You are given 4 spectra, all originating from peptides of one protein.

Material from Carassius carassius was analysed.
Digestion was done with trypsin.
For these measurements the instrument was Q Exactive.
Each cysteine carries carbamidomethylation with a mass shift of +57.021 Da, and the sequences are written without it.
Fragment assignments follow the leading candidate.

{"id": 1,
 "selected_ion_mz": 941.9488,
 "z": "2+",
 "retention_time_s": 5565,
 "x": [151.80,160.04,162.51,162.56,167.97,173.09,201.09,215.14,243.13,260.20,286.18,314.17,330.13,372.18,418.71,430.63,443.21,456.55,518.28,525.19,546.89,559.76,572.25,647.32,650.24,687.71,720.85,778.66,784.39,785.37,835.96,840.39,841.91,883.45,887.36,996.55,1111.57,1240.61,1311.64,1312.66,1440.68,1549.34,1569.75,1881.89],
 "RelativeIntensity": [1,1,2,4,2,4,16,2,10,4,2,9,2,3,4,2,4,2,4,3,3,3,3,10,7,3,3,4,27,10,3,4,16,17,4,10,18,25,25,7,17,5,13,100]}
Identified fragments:
* 260.20 = y2 +LK
* 518.28 = y4 +EE
* 647.32 = y5 +E
* 784.39 = y6 +H
* 883.45 = y7 +V
* 996.55 = y8 +L
* 1111.57 = y9 +D
* 1240.61 = y10 +E
* 1311.64 = y11 +A
* 1440.68 = y12 +E
* 720.85 = y12(2+)
* 1569.75 = y13 +E
* 785.37 = y13(2+)
* 841.91 = y14(2+) +L
* 201.09 = b2 +AE
* 314.17 = b3 +L
* 443.21 = b4 +E
* 572.25 = b5 +E
* 887.36 = b8 +AED
* 173.09 = a2
* 286.18 = a3
* 215.14 = int EL-CO
* 243.13 = int EL
* 330.13 = int EEA
* 372.18 = int ELE
Ranked matches:
#1 AELEEAEDLVHEEELK | secure, 99%

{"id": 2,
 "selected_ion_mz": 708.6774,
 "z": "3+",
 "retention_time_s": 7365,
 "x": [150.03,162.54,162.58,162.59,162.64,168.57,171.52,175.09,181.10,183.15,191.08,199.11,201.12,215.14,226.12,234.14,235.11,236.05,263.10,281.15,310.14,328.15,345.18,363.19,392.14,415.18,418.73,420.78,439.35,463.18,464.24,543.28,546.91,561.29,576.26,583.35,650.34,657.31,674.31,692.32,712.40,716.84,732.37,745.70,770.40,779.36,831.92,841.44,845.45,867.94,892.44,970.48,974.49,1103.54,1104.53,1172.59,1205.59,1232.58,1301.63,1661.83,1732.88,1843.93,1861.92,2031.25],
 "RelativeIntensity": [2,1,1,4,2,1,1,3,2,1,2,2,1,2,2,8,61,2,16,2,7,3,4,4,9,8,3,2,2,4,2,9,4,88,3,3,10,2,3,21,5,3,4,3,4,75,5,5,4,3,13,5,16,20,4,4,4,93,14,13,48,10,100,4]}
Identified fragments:
* 234.14 = y2 +SK
* 363.19 = y3 +E
* 561.29 = y5 +PT
* 281.15 = y5(2+)
* 692.32 = y6 +M
* 779.36 = y7 +S
* 892.44 = y8 +I
* 1661.83 = y14
* 1732.88 = y15 +A
* 1861.92 = y16 +E
* 263.10 = b2 +DF
* 392.14 = b3 +E
* 463.18 = b4 +A
* 732.37 = b6 +LR
* 845.45 = b7 +L
* 974.49 = b8 +E
* 1103.54 = b9 +E
* 1232.58 = b10 +E
* 716.84 = b12(2+) +IS
* 345.18 = y3-H2O
* 543.28 = y5-H2O
* 674.31 = y6-H2O
* 235.11 = a2
* 181.10 = int PT-H2O
* 199.11 = int PT
* 201.12 = int IS
* 310.14 = int PTE-H2O
* 328.15 = int PTE
* 415.18 = int PTES
Ranked matches:
#1 DFEALRLEEEISMPTESK | secure, 99%

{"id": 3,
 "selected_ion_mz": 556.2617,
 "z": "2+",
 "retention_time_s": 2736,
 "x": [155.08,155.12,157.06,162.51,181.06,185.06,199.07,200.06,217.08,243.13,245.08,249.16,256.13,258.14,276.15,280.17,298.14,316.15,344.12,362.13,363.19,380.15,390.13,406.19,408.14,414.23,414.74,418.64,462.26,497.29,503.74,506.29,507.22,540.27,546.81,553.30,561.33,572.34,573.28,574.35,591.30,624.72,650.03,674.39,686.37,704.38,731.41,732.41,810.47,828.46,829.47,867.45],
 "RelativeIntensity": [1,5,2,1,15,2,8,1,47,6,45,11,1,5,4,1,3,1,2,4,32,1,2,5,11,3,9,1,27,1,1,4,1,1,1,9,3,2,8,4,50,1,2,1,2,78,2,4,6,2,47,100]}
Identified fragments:
* 276.15 = y2 +EK
* 363.19 = y3 +S
* 462.26 = y4 +V
* 591.30 = y5 +E
* 704.38 = y6 +L
* 867.45 = y7 +Y
* 245.08 = b2 +DE
* 408.14 = b3 +Y
* 258.14 = y2-H2O
* 686.37 = y6-H2O
* 390.13 = b3-H2O
* 217.08 = a2
* 380.15 = a3
* 243.13 = int LE
* 298.14 = int EVS-H2O
* 316.15 = int EVS
Ranked matches:
#1 DEYLEVSEK | secure, 99%

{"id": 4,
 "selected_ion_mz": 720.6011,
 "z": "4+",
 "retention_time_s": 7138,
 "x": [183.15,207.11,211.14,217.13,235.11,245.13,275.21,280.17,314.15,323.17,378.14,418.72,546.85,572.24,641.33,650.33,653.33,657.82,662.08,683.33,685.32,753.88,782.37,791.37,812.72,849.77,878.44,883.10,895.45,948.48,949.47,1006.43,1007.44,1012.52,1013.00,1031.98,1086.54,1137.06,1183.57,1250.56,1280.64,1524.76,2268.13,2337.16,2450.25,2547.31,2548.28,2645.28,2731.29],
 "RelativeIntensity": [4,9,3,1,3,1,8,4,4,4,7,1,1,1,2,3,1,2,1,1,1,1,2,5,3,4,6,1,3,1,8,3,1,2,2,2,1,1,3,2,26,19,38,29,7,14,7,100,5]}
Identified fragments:
* 275.21 = y2 +KK
* 878.44 = y8
* 949.47 = y9 +A
* 1086.54 = y10 +H
* 1183.57 = y11 +P
* 1280.64 = y12 +P
* 1524.76 = y14 +PF
* 1012.52 = y18(2+)
* 2268.13 = y20 +PF
* 2645.28 = y23 +PLS(ph)
* 662.08 = y23(4+)
* 235.11 = b2 +FS
* 753.88 = y14-H2O(2+)
* 2337.16 = y21-H3PO4
* 2450.25 = y22-H3PO4
* 2547.31 = y23-H3PO4
* 314.15 = b3-H2O
* 791.37 = b13-H2O(2+)
* 207.11 = a2
* 183.15 = int PL-CO
* 211.14 = int PL
* 217.13 = int PF-CO
* 245.13 = int PF
* 378.14 = int PLS(ph)
Ranked matches:
#1 FSPLS(ph)PFEEIKPFPPHAGTCIGDKK | secure, 98%

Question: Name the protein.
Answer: LOW QUALITY PROTEIN: microtubule-associated protein 1A-like (LOC113106275, A0A6P6PRR7, Carassius auratus).